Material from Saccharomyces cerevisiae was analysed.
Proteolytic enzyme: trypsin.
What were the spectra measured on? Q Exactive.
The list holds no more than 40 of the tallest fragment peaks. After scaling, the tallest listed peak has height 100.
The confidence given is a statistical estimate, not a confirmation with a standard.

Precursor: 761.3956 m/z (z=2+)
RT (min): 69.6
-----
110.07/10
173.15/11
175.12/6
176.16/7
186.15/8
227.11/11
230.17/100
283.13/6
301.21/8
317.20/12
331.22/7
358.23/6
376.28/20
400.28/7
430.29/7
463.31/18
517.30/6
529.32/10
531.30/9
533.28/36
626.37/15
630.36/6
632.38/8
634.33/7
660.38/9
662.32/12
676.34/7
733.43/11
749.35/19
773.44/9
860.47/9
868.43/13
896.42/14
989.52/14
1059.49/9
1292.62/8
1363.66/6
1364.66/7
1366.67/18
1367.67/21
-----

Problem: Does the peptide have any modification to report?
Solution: Yes, namely a TMT 6/10/11-plex tag on the N-terminus and a TMT 6/10/11-plex tag on K9.

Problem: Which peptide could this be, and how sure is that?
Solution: (tmt)-STDESFYSK(tmt) (confident, 99%)

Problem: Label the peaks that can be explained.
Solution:
m/z 230.17: tag ion
m/z 533.28: b3
m/z 376.28: y1
m/z 749.35: b5
m/z 463.31: y2
m/z 626.37: y3
m/z 989.52: y6
m/z 896.42: b6
m/z 868.43: a6
m/z 317.20: b1
m/z 662.32: b4
m/z 860.47: y5
m/z 1059.49: b7
m/z 773.44: y4
m/z 634.33: a4

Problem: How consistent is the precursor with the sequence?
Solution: The theoretical value, m/z 761.3955, yields a relative error of +0.1 ppm.